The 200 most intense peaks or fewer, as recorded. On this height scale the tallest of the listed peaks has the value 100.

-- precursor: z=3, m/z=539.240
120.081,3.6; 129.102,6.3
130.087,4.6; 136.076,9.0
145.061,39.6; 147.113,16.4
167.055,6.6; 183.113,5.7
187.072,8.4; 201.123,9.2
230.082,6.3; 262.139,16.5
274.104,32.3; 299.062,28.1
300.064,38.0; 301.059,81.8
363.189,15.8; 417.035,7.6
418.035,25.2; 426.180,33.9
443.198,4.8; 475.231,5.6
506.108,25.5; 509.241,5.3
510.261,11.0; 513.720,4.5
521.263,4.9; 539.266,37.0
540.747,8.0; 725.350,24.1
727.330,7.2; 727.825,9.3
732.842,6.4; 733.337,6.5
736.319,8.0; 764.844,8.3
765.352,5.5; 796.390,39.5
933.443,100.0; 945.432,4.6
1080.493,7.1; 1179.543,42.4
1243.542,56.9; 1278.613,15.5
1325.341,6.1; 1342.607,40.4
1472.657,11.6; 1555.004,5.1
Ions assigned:
  120.081 imm. F
  129.102 y1-H2O
  130.087 y1-NH3
  136.076 imm. Y
  145.061 b2
  147.113 y1
  187.072 int(GE)
  262.139 y2
  274.104 b3
  363.189 y3
  510.261 y4
  725.350 y6
  727.330 y12-H2O++
  727.825 y12-NH3++
  732.842 y13-CH4SO++
  733.337 y13-CH4SO++ 13C
  736.319 y12++
  764.844 y13++
  765.352 y13++ 13C
  796.390 y7
  933.443 y8
  1080.493 y9
  1179.543 y10-CH4SO
  1243.542 y10
  1278.613 y11-CH4SO
  1342.607 y11
Rank 1: SGEVYM[Oxidation]HASQFTDK [very high]
Monoisotopic mass: 1614.6984 Da
Matched intensity: 60%
Bonds covered: 12 of 13
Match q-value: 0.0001
Source protein: Uncharacterized protein LOC113496498 (LOC113496498, A0A7E5VTE7)
Protein positions: 265-278
Neutral mass: 1614.698 Da
Order not shown by the fragments: S9-Q10

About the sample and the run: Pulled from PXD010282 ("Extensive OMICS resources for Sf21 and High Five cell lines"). Species in the dataset: Spodoptera frugiperda and Trichoplusia ni. Recorded for this sample: strain: High Five; material: cells; extract: tryptic peptides, high pH reversed-phase prefractionated; method: MaxQuant Andromeda peak list, HCD FTMS. The digesting enzyme was trypsin. Fragment m/z values are singly charged equivalents where a charge could be assigned, and as recorded otherwise.